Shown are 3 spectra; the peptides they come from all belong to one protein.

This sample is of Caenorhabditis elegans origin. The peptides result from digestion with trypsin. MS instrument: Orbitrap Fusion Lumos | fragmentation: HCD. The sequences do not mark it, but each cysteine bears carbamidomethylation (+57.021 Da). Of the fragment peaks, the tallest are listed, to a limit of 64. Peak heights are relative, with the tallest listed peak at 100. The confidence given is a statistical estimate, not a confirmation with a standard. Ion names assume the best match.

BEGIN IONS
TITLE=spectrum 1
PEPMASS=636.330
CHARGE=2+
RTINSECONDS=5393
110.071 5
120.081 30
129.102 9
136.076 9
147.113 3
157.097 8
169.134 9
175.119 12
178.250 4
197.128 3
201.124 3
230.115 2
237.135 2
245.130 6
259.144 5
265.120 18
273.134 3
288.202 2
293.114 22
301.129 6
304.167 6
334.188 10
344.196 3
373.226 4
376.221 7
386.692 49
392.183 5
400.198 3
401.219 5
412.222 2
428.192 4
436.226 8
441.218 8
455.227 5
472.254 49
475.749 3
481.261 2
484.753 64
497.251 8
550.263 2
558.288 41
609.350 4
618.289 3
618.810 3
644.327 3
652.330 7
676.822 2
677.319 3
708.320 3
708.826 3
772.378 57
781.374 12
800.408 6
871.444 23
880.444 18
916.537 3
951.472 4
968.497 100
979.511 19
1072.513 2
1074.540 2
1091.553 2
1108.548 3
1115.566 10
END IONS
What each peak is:
175.119: y1
472.254: y4
772.378: y6
386.692: y6^2+
871.444: y7
436.226: y7^2+
1115.566: y9
558.288: y9^2+
157.097: b2
304.167: b3
401.219: b4
800.408: b7
968.497: b9
484.753: b9^2+
455.227: y4-17
618.289: y5-17
951.472: y8-17
475.749: b9-18^2+
129.102: a2
373.226: a4
169.134: internal PV-28
197.128: internal PV
237.135: internal VH
245.130: internal FP
273.134: internal HY-28
301.129: internal HY
334.188: internal PVH
344.196: internal VFP
400.198: internal VHY
481.261: internal FPVH
497.251: internal PVHY
110.071: imm. H
120.081: imm. F
136.076: imm. Y
ID: GVFPVHYPAER
ID confidence: high, 99%

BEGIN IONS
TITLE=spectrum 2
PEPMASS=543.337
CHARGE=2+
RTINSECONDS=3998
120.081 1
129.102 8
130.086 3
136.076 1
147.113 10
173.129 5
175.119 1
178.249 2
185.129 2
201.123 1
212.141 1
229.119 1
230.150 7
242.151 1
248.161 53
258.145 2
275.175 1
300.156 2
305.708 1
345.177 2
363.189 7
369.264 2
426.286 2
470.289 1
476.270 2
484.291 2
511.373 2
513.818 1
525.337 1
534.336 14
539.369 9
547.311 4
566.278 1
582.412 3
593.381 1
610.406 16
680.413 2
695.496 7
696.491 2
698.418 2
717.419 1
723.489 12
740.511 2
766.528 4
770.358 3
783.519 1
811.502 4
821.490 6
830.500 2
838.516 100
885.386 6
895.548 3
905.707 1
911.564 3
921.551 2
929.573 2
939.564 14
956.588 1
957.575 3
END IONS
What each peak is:
147.113: y1
248.161: y2
363.189: y3
476.270: y4
547.311: y5
717.419: y7
830.500: y8
929.573: y9
369.264: b3
426.286: b4
539.369: b5
610.406: b6
305.708: b6^2+
723.489: b7
838.516: b8
939.564: b9
470.289: b9^2+
129.102: y1-18
130.086: y1-17
230.150: y2-18
345.177: y3-18
911.564: y9-18
593.381: b6-17
821.490: b8-17
921.551: b9-18
511.373: a5
582.412: a6
695.496: a7
534.336: prec-18^2+
185.129: internal IA
201.123: internal LD-28
229.119: internal LD
242.151: internal GIA
300.156: internal ALD
ID: RVIGIALDTK
ID confidence: high, 99%

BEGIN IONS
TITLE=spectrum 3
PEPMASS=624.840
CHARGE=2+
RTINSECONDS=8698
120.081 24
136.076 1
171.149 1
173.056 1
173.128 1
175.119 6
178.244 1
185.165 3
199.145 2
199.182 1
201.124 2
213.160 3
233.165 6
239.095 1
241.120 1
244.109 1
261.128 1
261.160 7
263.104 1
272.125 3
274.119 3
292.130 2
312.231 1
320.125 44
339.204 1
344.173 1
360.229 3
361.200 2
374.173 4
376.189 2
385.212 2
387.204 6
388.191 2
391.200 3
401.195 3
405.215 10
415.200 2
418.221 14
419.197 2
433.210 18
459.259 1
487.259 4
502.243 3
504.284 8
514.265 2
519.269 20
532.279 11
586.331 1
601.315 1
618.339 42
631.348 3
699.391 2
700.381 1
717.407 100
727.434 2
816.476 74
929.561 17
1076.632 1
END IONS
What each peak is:
175.119: y1
361.200: y2
418.221: y3
519.269: y4
618.339: y5
717.407: y6
816.476: y7
929.561: y8
1076.632: y9
173.056: b2
320.125: b3
433.210: b4
532.279: b5
631.348: b6
344.173: y2-17
401.195: y3-17
502.243: y4-17
601.315: y5-17
699.391: y6-18
700.381: y6-17
415.200: b4-18
514.265: b5-18
292.130: a3
405.215: a4
504.284: a5
171.149: internal VV-28
173.128: internal VT-28
185.165: internal LV-28
199.145: internal VV
201.124: internal VT
213.160: internal LV
233.165: internal FL-28
244.109: internal GW
261.160: internal FL
263.104: internal DF
312.231: internal LVV
360.229: internal FLV
376.189: internal DFL
120.081: imm. F
ID: GDFLVVVTGWR
ID confidence: high, 99%

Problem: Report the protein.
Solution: Pyruvate kinase (pyk-1, B7WNA0).

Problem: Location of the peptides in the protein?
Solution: RVIGIALDTK (488-497), GVFPVHYPAER (850-860), GDFLVVVTGWR (888-898).

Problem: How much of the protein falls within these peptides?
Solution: Coverage: 32 of 913 residues, 4%.